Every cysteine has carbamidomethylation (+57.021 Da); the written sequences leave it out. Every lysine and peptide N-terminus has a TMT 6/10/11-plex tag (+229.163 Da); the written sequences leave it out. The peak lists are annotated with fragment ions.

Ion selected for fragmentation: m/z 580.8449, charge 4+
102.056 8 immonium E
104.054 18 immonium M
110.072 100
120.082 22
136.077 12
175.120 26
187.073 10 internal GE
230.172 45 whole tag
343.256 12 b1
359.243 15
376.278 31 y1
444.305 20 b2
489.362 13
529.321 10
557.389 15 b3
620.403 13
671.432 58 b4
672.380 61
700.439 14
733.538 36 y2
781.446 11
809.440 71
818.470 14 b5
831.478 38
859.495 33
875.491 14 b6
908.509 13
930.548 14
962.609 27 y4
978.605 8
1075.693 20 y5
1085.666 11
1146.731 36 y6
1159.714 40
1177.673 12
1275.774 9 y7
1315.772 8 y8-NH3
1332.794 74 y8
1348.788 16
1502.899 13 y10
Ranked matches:
1) ITLNM[Oxidation]GLGEAINDKK (confident)
Elemental formula: C93[13C]12H181N22[15N]3O30S | Share of listed intensity explained: 46% | Species: Cupriavidus necator

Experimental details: Taxon: Cupriavidus necator H16. Sample conditions: strain: H16; material: cells. The proteins were cleaved with trypsin. Analysis was carried out on Q Exactive. Peaks come from MaxQuant's processed lists, in which most multiply charged fragments are given as 1+.